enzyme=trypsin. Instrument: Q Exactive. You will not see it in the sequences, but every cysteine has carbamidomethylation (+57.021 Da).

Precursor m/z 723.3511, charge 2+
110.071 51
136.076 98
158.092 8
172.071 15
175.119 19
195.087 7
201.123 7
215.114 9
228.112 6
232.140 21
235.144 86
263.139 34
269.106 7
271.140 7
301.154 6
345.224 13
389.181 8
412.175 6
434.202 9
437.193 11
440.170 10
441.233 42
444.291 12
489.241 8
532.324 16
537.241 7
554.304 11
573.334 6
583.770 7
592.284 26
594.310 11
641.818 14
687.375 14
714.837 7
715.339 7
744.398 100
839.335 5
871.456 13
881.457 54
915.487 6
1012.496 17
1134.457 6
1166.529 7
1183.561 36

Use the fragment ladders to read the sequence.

The 2+ precursor ion, m/z 723.3511, has neutral mass 1444.688 Da.

With water plus a proton (19.018) as the starting point, the y ladder from the C-terminus reads:
y1 175.119: +156.101 = R
y2 232.140: +57.021 = G
y3 345.224: +113.084 = L/I
y4 444.291: +99.067 = V
y5 573.334: +129.043 = E
y6 687.375: +114.041 = N
y7 744.398: +57.023 = G
y8 881.457: +137.059 = H
y9 1012.496: +131.039 = M
y11 1183.561: +171.065 = perhaps G + N (order unknown)
Subtract the last y ion from the whole peptide (MH+): 262.13 = perhaps V + Y (order unknown)

b series, read from the N-terminus, starting from a proton (1.007):
b2 263.139: +262.132 = perhaps V + Y (order unknown)
b4 434.202: +171.063 = perhaps G + N (order unknown)

From these steps alone: [gap 262.132][gap 171.063]MHGNEVLGR. L = Leu or Ile.

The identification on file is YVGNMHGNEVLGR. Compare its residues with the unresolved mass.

- YV: calculated 262.132, observed 262.132
- GN: calculated 171.064, observed 171.063
The whole peptide comes to 1444.688 Da, against 1444.688 measured.

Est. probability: 99%
Peak labels:
mz,ion
175.119,y1
232.140,y2
345.224,y3
444.291,y4
573.334,y5
687.375,y6
744.398,y7
881.457,y8
441.233,y8++
1012.496,y9
1183.561,y11
592.284,y11++
641.818,y12++
263.139,b2
434.202,b4
158.092,y1-NH3
215.114,y2-NH3
1166.529,y11-NH3
583.770,y11-NH3++
235.144,a2
714.837,p-NH3++
172.071,int(GN)
195.087,int(HG)
269.106,int(MH)
271.140,int(VGN)
440.170,int(GNMH)
110.071,imm H
136.076,imm Y
715.339,p-NH3++ 13C